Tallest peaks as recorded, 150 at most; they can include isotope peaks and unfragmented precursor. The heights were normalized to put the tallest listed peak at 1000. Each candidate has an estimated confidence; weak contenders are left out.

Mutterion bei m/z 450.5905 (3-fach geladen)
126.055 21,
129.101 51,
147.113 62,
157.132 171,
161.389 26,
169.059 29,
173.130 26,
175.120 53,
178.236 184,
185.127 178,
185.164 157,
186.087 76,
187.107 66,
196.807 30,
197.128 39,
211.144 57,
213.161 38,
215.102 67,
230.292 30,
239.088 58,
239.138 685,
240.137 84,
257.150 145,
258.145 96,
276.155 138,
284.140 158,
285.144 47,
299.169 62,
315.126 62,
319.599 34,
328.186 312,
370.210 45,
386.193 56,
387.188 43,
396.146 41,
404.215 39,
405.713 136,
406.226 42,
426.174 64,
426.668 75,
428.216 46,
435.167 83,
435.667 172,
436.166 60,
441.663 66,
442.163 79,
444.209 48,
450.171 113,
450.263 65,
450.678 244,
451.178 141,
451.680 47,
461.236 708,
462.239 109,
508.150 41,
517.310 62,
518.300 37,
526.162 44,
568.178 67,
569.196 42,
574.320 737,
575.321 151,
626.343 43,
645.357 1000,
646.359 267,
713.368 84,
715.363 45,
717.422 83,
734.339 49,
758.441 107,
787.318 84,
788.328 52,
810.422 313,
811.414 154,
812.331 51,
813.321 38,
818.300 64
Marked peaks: 175.120 y_1 | 626.343 y_5 | 713.368 y_6 | 810.422 y_7 | 405.713 y_7^2+ | 213.161 b_2 | 328.186 b_3 | 185.164 a_2
Proposed sequence: VLDVIPSSVHQR (confidence 0.90)
PTMs: none | Calculated monoisotopic mass: 1348.7463 Da | Matched intensity: 12% | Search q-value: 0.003 | Observed mass: 1348.750 Da

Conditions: Source species: Pyropia haitanensis. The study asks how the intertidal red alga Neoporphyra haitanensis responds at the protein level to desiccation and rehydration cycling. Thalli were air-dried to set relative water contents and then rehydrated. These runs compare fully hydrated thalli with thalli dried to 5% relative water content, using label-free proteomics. Sample details: material: thalli; treatment: hydrated (control). Proteins were cut into peptides with trypsin. The mass spectrometer used was Orbitrap Fusion Lumos, with HCD as the fragmentation method.